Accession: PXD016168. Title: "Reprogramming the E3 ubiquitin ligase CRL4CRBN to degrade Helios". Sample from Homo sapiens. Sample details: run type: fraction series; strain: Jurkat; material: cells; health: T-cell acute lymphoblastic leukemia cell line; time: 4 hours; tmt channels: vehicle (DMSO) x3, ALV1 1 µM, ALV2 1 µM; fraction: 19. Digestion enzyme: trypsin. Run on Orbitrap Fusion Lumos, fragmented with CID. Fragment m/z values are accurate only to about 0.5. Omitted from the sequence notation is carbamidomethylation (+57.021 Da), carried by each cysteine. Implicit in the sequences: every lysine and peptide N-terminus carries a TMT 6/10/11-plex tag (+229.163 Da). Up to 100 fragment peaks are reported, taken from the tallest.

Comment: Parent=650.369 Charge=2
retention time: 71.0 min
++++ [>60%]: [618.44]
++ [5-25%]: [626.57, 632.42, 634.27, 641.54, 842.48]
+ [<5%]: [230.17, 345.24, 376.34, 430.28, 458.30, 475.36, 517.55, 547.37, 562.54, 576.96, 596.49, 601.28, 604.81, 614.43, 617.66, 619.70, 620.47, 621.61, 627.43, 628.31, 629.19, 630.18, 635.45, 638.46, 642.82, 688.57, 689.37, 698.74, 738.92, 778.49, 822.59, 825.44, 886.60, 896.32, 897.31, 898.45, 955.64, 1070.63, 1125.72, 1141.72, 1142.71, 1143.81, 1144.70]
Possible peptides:
  DIPAM(+15.99)LPAAR	0.90
Formula: C54[13C]4H99N14[15N]O16S
Monoisotopic mass: 1298.7219 Da
Share of listed intensity explained: 15%
Backbone bonds with an ion: 3 of 9
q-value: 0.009
Species: Homo sapiens
Labelled peaks:
m/z 641.54: prec-H2O 2+
m/z 842.48: y8
m/z 626.57: b4
m/z 458.30: b2
m/z 345.24: b1
m/z 627.43: b4 isotope